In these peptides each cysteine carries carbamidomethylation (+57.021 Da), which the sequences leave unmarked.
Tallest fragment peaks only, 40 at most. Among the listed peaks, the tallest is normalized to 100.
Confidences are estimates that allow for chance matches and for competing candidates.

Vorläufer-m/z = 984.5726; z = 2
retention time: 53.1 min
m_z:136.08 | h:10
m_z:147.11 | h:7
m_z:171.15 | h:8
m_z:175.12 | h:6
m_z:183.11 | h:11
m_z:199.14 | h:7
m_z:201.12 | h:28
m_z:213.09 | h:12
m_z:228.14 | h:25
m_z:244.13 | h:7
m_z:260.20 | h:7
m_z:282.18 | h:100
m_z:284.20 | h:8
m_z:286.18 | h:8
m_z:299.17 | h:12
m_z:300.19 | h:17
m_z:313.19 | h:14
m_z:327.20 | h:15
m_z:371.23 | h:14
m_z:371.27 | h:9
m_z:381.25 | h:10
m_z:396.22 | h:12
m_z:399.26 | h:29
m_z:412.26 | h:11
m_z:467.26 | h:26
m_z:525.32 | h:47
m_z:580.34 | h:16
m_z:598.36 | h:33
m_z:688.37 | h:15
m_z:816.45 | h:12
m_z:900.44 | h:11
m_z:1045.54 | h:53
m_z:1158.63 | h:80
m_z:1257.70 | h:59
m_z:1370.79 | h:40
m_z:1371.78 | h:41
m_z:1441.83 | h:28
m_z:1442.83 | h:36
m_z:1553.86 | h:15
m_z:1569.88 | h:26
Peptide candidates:
1. ISVVQALVLTQQYHQLK [near certain, 99%]
Mods: none; Molecular formula: C90H150N24O25; Monoisotopic mass: 1967.1204 Da; Precursor mass error: +5.2 ppm; Cleavages seen: 12 of 16; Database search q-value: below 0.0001; Observed mass: 1967.131 Da; Order taken from the database: I1-S2, T10-Q11, Q12-Y13, H14-Q15
Marked peaks:
147.11 y1
260.20 y2
525.32 y4
816.45 y6
1045.54 y8
1158.63 y9
1257.70 y10
1370.79 y11
1441.83 y12
1569.88 y13
201.12 b2
300.19 b3
399.26 b4
598.36 b6
371.23 y3-NH3
183.11 b2-H2O
282.18 b3-H2O
381.25 b4-H2O
580.34 b6-H2O
371.27 a4
171.15 int(VV-CO)
199.14 int(VV)
228.14 int(VQ)
284.20 int(ALV)
286.18 int(SVV)
299.17 int(VQA)
313.19 int(QAL)
327.20 int(VVQ)
412.26 int(VQAL)
136.08 Y immonium
1442.83 y12 13C

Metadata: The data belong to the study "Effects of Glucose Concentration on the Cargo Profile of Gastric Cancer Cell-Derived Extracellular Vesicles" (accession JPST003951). Source organism: Mus musculus. Sample details: strain: GAN-KP gastric cancer cells; material: extracellular vesicles from conditioned medium. The digestion used trypsin. Measurements were performed with Q Exactive as the instrument.